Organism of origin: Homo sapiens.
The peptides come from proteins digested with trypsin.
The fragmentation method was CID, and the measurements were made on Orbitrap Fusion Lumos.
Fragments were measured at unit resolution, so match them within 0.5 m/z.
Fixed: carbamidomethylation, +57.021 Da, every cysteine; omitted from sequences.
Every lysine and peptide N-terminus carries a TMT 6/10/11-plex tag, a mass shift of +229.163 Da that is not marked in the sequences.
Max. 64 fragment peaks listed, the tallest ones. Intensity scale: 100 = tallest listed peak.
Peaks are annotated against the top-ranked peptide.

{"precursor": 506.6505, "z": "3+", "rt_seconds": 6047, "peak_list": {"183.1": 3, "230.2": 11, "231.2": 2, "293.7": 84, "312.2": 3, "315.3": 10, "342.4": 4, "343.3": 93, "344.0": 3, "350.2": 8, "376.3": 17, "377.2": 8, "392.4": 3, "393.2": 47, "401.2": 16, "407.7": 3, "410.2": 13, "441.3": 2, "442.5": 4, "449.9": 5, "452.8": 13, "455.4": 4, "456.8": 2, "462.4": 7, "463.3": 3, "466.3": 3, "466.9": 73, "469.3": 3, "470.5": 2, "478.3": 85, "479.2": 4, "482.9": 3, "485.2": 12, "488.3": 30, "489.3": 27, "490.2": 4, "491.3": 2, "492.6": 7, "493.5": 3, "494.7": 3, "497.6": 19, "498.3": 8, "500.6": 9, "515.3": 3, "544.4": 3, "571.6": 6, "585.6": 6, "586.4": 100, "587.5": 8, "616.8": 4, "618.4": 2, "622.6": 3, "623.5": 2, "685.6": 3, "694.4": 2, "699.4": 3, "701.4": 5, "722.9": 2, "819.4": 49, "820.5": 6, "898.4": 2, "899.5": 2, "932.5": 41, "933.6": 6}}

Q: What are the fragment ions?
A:
mz,ion
376.3,y1
586.4,y3
350.2,y4²⁺
343.3,b1
819.4,b5
410.2,b5²⁺
932.5,b6
466.9,b6²⁺
515.3,b7²⁺
401.2,b5-H2O²⁺
315.3,a1
587.5,y3 iso1
820.5,b5 iso1

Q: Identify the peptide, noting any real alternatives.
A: LLESM(+15.99)IPIK (confidence 0.99)

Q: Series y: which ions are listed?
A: y1, y3 and y4.